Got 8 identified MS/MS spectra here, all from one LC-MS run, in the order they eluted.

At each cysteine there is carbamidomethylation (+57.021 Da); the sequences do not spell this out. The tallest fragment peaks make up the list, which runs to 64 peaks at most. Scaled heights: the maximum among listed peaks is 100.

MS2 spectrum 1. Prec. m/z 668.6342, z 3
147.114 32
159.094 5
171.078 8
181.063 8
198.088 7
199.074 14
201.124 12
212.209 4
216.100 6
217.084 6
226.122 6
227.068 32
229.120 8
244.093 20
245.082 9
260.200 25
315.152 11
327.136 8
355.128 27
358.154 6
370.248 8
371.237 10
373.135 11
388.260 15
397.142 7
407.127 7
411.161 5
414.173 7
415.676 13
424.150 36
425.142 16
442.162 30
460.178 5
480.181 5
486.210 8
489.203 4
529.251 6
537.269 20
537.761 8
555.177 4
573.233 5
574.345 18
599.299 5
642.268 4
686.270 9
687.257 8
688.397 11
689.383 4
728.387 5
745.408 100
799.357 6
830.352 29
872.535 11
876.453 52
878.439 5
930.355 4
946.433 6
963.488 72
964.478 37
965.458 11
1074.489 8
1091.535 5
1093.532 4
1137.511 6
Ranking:
1. VEPQTEDDLFPCTCHR (90%)
Formula: C83H126N24O30S2; Matched intensity: 10%; Bonds covered: 4 of 15; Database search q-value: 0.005; Protein: Protein O-glucosyltransferase 2 (POGLUT2, Q6UW63); Observed mass: 2002.881 Da; Stretches of unproven order: V1-E2, P3-D7, D8-L9, P11-R16
Fragment annotation:
147.114 32 ?
159.094 5 ?
171.078 8 ?
181.063 8 ?
198.088 7 ?
199.074 14 ?
201.124 12 a_2
212.209 4 ?
216.100 6 ?
217.084 6 ?
226.122 6 ?
227.068 32 ?
229.120 8 b_2
244.093 20 ?
245.082 9 ?
260.200 25 ?
315.152 11 ?
327.136 8 ?
355.128 27 ?
358.154 6 ?
370.248 8 ?
371.237 10 ?
373.135 11 ?
388.260 15 ?
397.142 7 ?
407.127 7 ?
411.161 5 ?
414.173 7 ?
415.676 13 y_6^2+
424.150 36 ?
425.142 16 ?
442.162 30 ?
460.178 5 ?
480.181 5 ?
486.210 8 ?
489.203 4 y_7^2+
529.251 6 ?
537.269 20 b_5-H2O
537.761 8 ?
555.177 4 ?
573.233 5 ?
574.345 18 ?
599.299 5 ?
642.268 4 ?
686.270 9 ?
687.257 8 ?
688.397 11 ?
689.383 4 ?
728.387 5 ?
745.408 100 ?
799.357 6 b_7
830.352 29 y_6
872.535 11 ?
876.453 52 ?
878.439 5 ?
930.355 4 ?
946.433 6 ?
963.488 72 ?
964.478 37 ?
965.458 11 ?
1074.489 8 ?
1091.535 5 ?
1093.532 4 ?
1137.511 6 ?

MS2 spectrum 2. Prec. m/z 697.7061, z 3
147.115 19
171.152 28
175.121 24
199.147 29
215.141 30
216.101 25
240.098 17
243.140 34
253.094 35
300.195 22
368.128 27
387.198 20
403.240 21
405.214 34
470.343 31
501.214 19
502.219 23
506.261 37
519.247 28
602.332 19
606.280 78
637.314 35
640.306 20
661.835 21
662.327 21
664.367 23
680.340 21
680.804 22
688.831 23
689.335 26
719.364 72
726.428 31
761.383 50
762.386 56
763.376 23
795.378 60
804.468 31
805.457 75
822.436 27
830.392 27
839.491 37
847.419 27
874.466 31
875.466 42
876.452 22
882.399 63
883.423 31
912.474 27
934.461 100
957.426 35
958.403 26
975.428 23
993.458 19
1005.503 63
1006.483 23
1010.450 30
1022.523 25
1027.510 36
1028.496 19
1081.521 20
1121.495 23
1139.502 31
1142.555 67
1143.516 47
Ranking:
1. VVTLQGQIIEQSGTMTGGGSK (99%)
Formula: C87H151N25O32S; Matched intensity: 25%; Bonds covered: 12 of 20; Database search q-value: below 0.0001; Protein: Structural maintenance of chromosomes protein 4 (SMC4, Q9NTJ3); Observed mass: 2090.096 Da; Stretches of unproven order: L4-Q7, G13-T14, G17-S20
Fragment annotation:
147.115 19 y_1
171.152 28 a_2
175.121 24 ?
199.147 29 b_2
215.141 30 ?
216.101 25 int(TGG)
240.098 17 ?
243.140 34 ?
253.094 35 ?
300.195 22 b_3
368.128 27 ?
387.198 20 y_5-H2O
403.240 21 ?
405.214 34 y_5
470.343 31 ?
501.214 19 ?
502.219 23 ?
506.261 37 y_6
519.247 28 ?
602.332 19 ?
606.280 78 ?
637.314 35 y_7
640.306 20 ?
661.835 21 ?
662.327 21 ?
664.367 23 ?
680.340 21 ?
680.804 22 ?
688.831 23 ?
689.335 26 ?
719.364 72 ?
726.428 31 b_7
761.383 50 ?
762.386 56 ?
763.376 23 ?
795.378 60 y_9
804.468 31 ?
805.457 75 ?
822.436 27 ?
830.392 27 ?
839.491 37 b_8
847.419 27 ?
874.466 31 ?
875.466 42 ?
876.452 22 ?
882.399 63 y_10
883.423 31 ?
912.474 27 ?
934.461 100 ?
957.426 35 ?
958.403 26 ?
975.428 23 ?
993.458 19 y_11-NH3
1005.503 63 ?
1006.483 23 ?
1010.450 30 y_11
1022.523 25 ?
1027.510 36 ?
1028.496 19 ?
1081.521 20 ?
1121.495 23 y_12-H2O
1139.502 31 y_12
1142.555 67 ?
1143.516 47 ?

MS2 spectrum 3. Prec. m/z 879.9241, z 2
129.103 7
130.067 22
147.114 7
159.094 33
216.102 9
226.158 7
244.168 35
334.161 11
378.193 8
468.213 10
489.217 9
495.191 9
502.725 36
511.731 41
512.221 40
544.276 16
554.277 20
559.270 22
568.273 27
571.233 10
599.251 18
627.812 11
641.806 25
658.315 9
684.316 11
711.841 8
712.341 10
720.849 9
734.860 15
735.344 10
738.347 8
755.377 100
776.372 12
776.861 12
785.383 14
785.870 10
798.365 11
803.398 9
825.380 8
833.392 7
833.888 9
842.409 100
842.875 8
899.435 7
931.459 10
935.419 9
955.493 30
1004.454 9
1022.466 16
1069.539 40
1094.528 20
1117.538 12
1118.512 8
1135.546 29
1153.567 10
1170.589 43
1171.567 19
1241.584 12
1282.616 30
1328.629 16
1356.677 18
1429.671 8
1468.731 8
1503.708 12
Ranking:
1. ESLTSFYQEEIQER (90%)
Formula: C76H115N19O29; Matched intensity: 8%; Bonds covered: 6 of 13; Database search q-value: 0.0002; Protein: Kinesin-like protein KIF20A (KIF20A, O95235); Observed mass: 1757.834 Da; Stretches of unproven order: E1-L3, E9-R14
Fragment annotation:
129.103 7 ?
130.067 22 ?
147.114 7 ?
159.094 33 ?
216.102 9 ?
226.158 7 ?
244.168 35 ?
334.161 11 ?
378.193 8 ?
468.213 10 ?
489.217 9 ?
495.191 9 ?
502.725 36 ?
511.731 41 ?
512.221 40 ?
544.276 16 ?
554.277 20 ?
559.270 22 ?
568.273 27 ?
571.233 10 ?
599.251 18 ?
627.812 11 ?
641.806 25 ?
658.315 9 ?
684.316 11 ?
711.841 8 ?
712.341 10 ?
720.849 9 ?
734.860 15 ?
735.344 10 ?
738.347 8 ?
755.377 100 ?
776.372 12 ?
776.861 12 ?
785.383 14 y_6-H2O
785.870 10 ?
798.365 11 ?
803.398 9 y_6
825.380 8 ?
833.392 7 ?
833.888 9 ?
842.409 100 ?
842.875 8 ?
899.435 7 ?
931.459 10 y_7
935.419 9 ?
955.493 30 ?
1004.454 9 ?
1022.466 16 ?
1069.539 40 ?
1094.528 20 y_8
1117.538 12 ?
1118.512 8 ?
1135.546 29 ?
1153.567 10 ?
1170.589 43 ?
1171.567 19 ?
1241.584 12 y_9
1282.616 30 ?
1328.629 16 y_10
1356.677 18 ?
1429.671 8 y_11
1468.731 8 ?
1503.708 12 ?

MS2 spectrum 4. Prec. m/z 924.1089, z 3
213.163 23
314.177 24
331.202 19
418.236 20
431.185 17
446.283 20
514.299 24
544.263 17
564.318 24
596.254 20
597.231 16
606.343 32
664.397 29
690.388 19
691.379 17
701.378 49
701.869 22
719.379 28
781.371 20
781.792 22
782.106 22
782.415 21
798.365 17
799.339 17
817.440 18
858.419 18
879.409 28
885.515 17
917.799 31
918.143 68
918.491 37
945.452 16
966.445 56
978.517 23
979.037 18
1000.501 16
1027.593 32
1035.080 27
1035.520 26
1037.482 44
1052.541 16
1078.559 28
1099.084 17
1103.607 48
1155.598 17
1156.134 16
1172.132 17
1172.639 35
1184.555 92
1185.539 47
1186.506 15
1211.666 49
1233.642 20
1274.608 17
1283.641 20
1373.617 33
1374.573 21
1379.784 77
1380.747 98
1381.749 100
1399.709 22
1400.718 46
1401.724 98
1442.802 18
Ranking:
1. SVEDLQWSPTENTVFASCSADASIR (90%)
Formula: C117H180N32O44S; Matched intensity: 16%; Bonds covered: 9 of 24; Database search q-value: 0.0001; Protein: Glutamate-rich WD repeat-containing protein 1 (GRWD1, Q9BQ67); Observed mass: 2769.305 Da; Stretches of unproven order: S1-D4, L5-W7, P9-V14, S19-D21, A22-R25
Fragment annotation:
213.163 23 ?
314.177 24 ?
331.202 19 ?
418.236 20 ?
431.185 17 b_4
446.283 20 y_4
514.299 24 ?
544.263 17 ?
564.318 24 ?
596.254 20 ?
597.231 16 ?
606.343 32 ?
664.397 29 ?
690.388 19 ?
691.379 17 ?
701.378 49 ?
701.869 22 ?
719.379 28 y_7
781.371 20 ?
781.792 22 ?
782.106 22 ?
782.415 21 ?
798.365 17 ?
799.339 17 ?
817.440 18 ?
858.419 18 b_7
879.409 28 y_8
885.515 17 ?
917.799 31 ?
918.143 68 ?
918.491 37 ?
945.452 16 b_8
966.445 56 y_9
978.517 23 ?
979.037 18 ?
1000.501 16 ?
1027.593 32 ?
1035.080 27 ?
1035.520 26 ?
1037.482 44 y_10
1052.541 16 ?
1078.559 28 ?
1099.084 17 ?
1103.607 48 ?
1155.598 17 ?
1156.134 16 ?
1172.132 17 ?
1172.639 35 ?
1184.555 92 y_11
1185.539 47 ?
1186.506 15 ?
1211.666 49 ?
1233.642 20 ?
1274.608 17 ?
1283.641 20 ?
1373.617 33 ?
1374.573 21 ?
1379.784 77 ?
1380.747 98 ?
1381.749 100 ?
1399.709 22 ?
1400.718 46 ?
1401.724 98 ?
1442.802 18 ?

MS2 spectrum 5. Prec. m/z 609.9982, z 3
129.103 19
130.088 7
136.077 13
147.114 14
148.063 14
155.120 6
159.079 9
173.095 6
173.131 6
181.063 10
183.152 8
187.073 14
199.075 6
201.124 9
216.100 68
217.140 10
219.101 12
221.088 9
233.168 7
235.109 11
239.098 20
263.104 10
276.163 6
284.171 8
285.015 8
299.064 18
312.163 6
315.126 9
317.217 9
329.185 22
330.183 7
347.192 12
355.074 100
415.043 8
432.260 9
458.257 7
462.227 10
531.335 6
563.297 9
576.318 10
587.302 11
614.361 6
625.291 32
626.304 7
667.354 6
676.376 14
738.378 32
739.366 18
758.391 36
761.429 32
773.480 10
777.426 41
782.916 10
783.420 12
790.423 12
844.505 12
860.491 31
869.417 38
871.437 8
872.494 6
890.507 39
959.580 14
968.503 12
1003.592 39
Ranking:
1. KFGVVTEVVMIYDAEK (99%)
Formula: C84H134N18O25S; Matched intensity: 30%; Bonds covered: 11 of 15; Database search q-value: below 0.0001; Protein: DAZ-associated protein 1 (DAZAP1, Q96EP5); Observed mass: 1826.973 Da; Stretches of unproven order: K1-V4, T6-E7
Fragment annotation:
129.103 19 y_1-H2O
130.088 7 y_1-NH3
136.077 13 imm. Y
147.114 14 y_1
148.063 14 ?
155.120 6 ?
159.079 9 ?
173.095 6 ?
173.131 6 ?
181.063 10 ?
183.152 8 ?
187.073 14 ?
199.075 6 ?
201.124 9 ?
216.100 68 ?
217.140 10 ?
219.101 12 ?
221.088 9 ?
233.168 7 ?
235.109 11 ?
239.098 20 ?
263.104 10 ?
276.163 6 y_2
284.171 8 ?
285.015 8 ?
299.064 18 ?
312.163 6 ?
315.126 9 ?
317.217 9 ?
329.185 22 y_3-H2O
330.183 7 ?
347.192 12 y_3
355.074 100 ?
415.043 8 ?
432.260 9 b_4
458.257 7 ?
462.227 10 y_4
531.335 6 b_5
563.297 9 ?
576.318 10 ?
587.302 11 ?
614.361 6 b_6-H2O
625.291 32 y_5
626.304 7 ?
667.354 6 ?
676.376 14 ?
738.378 32 y_6
739.366 18 ?
758.391 36 ?
761.429 32 b_7
773.480 10 ?
777.426 41 ?
782.916 10 ?
783.420 12 ?
790.423 12 ?
844.505 12 ?
860.491 31 b_8
869.417 38 y_7
871.437 8 ?
872.494 6 ?
890.507 39 ?
959.580 14 b_9
968.503 12 y_8
1003.592 39 ?

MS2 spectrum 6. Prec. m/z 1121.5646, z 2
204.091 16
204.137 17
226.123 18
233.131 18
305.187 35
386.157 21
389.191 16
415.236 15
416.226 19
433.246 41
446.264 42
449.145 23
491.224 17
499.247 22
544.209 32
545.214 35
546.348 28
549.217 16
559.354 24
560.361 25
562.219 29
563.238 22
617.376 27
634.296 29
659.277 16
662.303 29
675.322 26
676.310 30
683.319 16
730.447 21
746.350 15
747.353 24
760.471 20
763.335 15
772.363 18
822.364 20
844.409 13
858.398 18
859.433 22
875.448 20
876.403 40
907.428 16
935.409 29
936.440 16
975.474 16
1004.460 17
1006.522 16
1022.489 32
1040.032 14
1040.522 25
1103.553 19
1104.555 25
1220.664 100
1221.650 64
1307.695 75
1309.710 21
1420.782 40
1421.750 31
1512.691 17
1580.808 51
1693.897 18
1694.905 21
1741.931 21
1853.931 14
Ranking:
1. YPQCLCLSPTYELALQTGK (99%)
Formula: C99H156N24O31S2; Matched intensity: 39%; Bonds covered: 12 of 18; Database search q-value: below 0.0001; Observed mass: 2241.115 Da; Stretches of unproven order: P2-Q3, P9-E12, A14-L15, G18-K19
Fragment annotation:
204.091 16 ?
204.137 17 y_2
226.123 18 ?
233.131 18 a_2
305.187 35 y_3
386.157 21 ?
389.191 16 b_3
415.236 15 y_4-H2O
416.226 19 ?
433.246 41 y_4
446.264 42 ?
449.145 23 ?
491.224 17 ?
499.247 22 ?
544.209 32 ?
545.214 35 ?
546.348 28 ?
549.217 16 b_4
559.354 24 ?
560.361 25 ?
562.219 29 int(QCLC)
563.238 22 ?
617.376 27 y_6
634.296 29 ?
659.277 16 ?
662.303 29 b_5
675.322 26 ?
676.310 30 ?
683.319 16 ?
730.447 21 y_7
746.350 15 ?
747.353 24 ?
760.471 20 ?
763.335 15 ?
772.363 18 ?
822.364 20 ?
844.409 13 ?
858.398 18 ?
859.433 22 ?
875.448 20 ?
876.403 40 ?
907.428 16 a_7
935.409 29 b_7
936.440 16 ?
975.474 16 ?
1004.460 17 ?
1006.522 16 ?
1022.489 32 ?
1040.032 14 y_18^2+
1040.522 25 ?
1103.553 19 ?
1104.555 25 ?
1220.664 100 y_11
1221.650 64 ?
1307.695 75 y_12
1309.710 21 ?
1420.782 40 y_13
1421.750 31 ?
1512.691 17 ?
1580.808 51 y_14
1693.897 18 y_15
1694.905 21 y_15 M+1
1741.931 21 ?
1853.931 14 y_16

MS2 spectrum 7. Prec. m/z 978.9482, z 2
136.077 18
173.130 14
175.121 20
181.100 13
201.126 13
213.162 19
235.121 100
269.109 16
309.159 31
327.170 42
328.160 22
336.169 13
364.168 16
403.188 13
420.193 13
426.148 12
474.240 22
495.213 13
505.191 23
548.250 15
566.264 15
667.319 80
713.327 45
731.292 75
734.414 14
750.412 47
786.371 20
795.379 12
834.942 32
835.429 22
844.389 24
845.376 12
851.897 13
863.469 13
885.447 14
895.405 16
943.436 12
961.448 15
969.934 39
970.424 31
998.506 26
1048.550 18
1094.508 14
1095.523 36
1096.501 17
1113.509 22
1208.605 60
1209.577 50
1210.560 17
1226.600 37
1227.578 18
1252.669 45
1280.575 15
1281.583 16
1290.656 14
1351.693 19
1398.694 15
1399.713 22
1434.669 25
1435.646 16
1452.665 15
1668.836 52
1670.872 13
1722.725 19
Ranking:
1. HPWDDISYVLPEHMSM (90%)
Formula: C88H125N21O26S2; Matched intensity: 37%; Bonds covered: 6 of 15; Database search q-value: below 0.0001; Protein: ATP-citrate synthase (ACLY, P53396); Observed mass: 1955.882 Da; Stretches of unproven order: H1-P2, W3-Y8, P11-E12, M14-M16
Fragment annotation:
136.077 18 imm. Y
173.130 14 ?
175.121 20 ?
181.100 13 ?
201.126 13 ?
213.162 19 ?
235.121 100 b_2
269.109 16 ?
309.159 31 ?
327.170 42 ?
328.160 22 ?
336.169 13 ?
364.168 16 ?
403.188 13 b_3-H2O
420.193 13 ?
426.148 12 ?
474.240 22 ?
495.213 13 ?
505.191 23 y_4
548.250 15 b_9-H2O^2+
566.264 15 ?
667.319 80 ?
713.327 45 ?
731.292 75 y_6
734.414 14 ?
750.412 47 ?
786.371 20 b_13-H2O^2+
795.379 12 b_13^2+
834.942 32 ?
835.429 22 ?
844.389 24 y_7
845.376 12 ?
851.897 13 b_14-H2O^2+
863.469 13 ?
885.447 14 ?
895.405 16 b_15-H2O^2+
943.436 12 y_8
961.448 15 ?
969.934 39 precursor-H2O^2+
970.424 31 precursor-NH3^2+
998.506 26 ?
1048.550 18 ?
1094.508 14 ?
1095.523 36 ?
1096.501 17 ?
1113.509 22 b_9
1208.605 60 b_10-H2O
1209.577 50 ?
1210.560 17 ?
1226.600 37 b_10
1227.578 18 ?
1252.669 45 ?
1280.575 15 ?
1281.583 16 ?
1290.656 14 ?
1351.693 19 ?
1398.694 15 ?
1399.713 22 ?
1434.669 25 b_12-H2O
1435.646 16 ?
1452.665 15 b_12
1668.836 52 ?
1670.872 13 ?
1722.725 19 y_14

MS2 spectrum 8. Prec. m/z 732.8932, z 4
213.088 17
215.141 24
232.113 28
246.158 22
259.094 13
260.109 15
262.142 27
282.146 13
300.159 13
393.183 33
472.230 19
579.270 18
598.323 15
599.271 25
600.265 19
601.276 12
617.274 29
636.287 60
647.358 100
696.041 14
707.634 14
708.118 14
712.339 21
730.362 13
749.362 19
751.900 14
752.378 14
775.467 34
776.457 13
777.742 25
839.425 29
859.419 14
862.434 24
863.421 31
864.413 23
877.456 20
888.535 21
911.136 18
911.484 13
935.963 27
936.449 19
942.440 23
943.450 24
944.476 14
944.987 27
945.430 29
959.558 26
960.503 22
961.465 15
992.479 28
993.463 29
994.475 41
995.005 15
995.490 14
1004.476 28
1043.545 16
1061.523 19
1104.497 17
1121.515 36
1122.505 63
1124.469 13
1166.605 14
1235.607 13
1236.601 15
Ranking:
1. TPTIANPILHFSCMDASLAIKPVFER (90%)
Formula: C132H210N34O37S2; Matched intensity: 23%; Bonds covered: 9 of 25; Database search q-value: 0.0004; Protein: General transcription and DNA repair factor IIH helicase subunit XPD (ERCC2, P18074); Observed mass: 2927.544 Da; Stretches of unproven order: T1-T3, A5-N6, P7-L9, S12-L18, I20-K21, P22-R26
Fragment annotation:
213.088 17 ?
215.141 24 ?
232.113 28 ?
246.158 22 ?
259.094 13 ?
260.109 15 ?
262.142 27 ?
282.146 13 b_3-H2O
300.159 13 b_3
393.183 33 ?
472.230 19 ?
579.270 18 ?
598.323 15 b_6
599.271 25 ?
600.265 19 ?
601.276 12 ?
617.274 29 ?
636.287 60 ?
647.358 100 y_5
696.041 14 ?
707.634 14 ?
708.118 14 ?
712.339 21 ?
730.362 13 ?
749.362 19 ?
751.900 14 ?
752.378 14 ?
775.467 34 ?
776.457 13 ?
777.742 25 y_20^3+
839.425 29 y_22^3+
859.419 14 ?
862.434 24 y_15^2+
863.421 31 ?
864.413 23 ?
877.456 20 ?
888.535 21 y_7
911.136 18 ?
911.484 13 ?
935.963 27 y_16^2+
936.449 19 ?
942.440 23 ?
943.450 24 ?
944.476 14 ?
944.987 27 ?
945.430 29 ?
959.558 26 y_8
960.503 22 ?
961.465 15 ?
992.479 28 ?
993.463 29 ?
994.475 41 ?
995.005 15 ?
995.490 14 y_17-H2O^2+
1004.476 28 y_17^2+
1043.545 16 ?
1061.523 19 ?
1104.497 17 ?
1121.515 36 ?
1122.505 63 ?
1124.469 13 ?
1166.605 14 ?
1235.607 13 ?
1236.601 15 ?
Looks chimeric with: CVQQTIETIEENIGWMDK, charge 3, m/z 732.02; its peaks: b_2 260.109, y_2 262.142, y_3 393.183, b_5 617.274, y_5 636.287, b_6 730.362

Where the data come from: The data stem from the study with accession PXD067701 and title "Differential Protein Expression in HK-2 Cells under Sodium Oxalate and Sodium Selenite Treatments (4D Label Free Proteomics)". Material from Homo sapiens was analysed. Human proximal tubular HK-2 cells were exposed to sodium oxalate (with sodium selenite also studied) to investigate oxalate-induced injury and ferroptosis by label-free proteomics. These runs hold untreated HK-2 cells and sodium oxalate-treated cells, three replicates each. Recorded for this sample: strain: HK-2; material: cells. Enzymatic digestion was performed using trypsin. Which instrument and fragmentation? Q Exactive and HCD.